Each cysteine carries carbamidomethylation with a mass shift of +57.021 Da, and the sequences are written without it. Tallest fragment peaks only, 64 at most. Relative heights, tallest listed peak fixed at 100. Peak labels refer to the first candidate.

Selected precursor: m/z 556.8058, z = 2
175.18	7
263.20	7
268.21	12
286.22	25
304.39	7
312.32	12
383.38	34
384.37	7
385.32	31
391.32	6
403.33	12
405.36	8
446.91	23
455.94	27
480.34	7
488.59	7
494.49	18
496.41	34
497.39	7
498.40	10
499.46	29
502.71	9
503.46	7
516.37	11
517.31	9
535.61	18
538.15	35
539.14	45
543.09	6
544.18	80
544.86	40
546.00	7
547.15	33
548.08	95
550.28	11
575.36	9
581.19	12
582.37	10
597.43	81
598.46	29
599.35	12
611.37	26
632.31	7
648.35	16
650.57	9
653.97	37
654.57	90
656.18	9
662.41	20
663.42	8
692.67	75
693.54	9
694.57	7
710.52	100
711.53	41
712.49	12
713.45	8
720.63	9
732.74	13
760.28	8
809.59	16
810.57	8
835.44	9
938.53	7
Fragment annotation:
- 312.32: y(2) +HR
- 383.38: y(3) +A
- 496.41: y(4) +I
- 597.43: y(5) +T
- 710.52: y(6) +L
- 809.59: y(7) +V
- 405.36: y(7)^2
- 455.94: y(8)^2 +T
- 499.46: y(9)^2 +S
- 304.39: b(3) +DST
- 403.33: b(4) +V
- 516.37: b(5) +L
- 938.53: b(9)
- 286.22: b(3)-H2O
- 385.32: b(4)-H2O
- 498.40: b(5)-H2O
- 548.08: precursor-H2O^2
- 384.37: y(3) M+1
- 497.39: y(4) M+1
- 598.46: y(5) M+1
- 711.53: y(6) M+1
- 810.57: y(7) M+1
Suggested sequence: DSTVLTIAHR
Reliability: 99%
PTMs: none
Molecular formula: C47H81N15O16
Monoisotopic mass: 1111.5986 Da
Explained intensity: 44%
Bond coverage: 9 of 9
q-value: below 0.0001
Neutral mass: 1111.597 Da

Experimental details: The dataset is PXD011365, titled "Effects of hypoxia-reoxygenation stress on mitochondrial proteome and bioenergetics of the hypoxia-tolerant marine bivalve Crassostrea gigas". The sample was prepared from Magallana gigas. Conditions of this sample: material: gill mitochondria; extract: phosphoprotein-enriched mitochondrial proteins. enzyme=trypsin. MS2 resolution: low (0.5 m/z tolerance).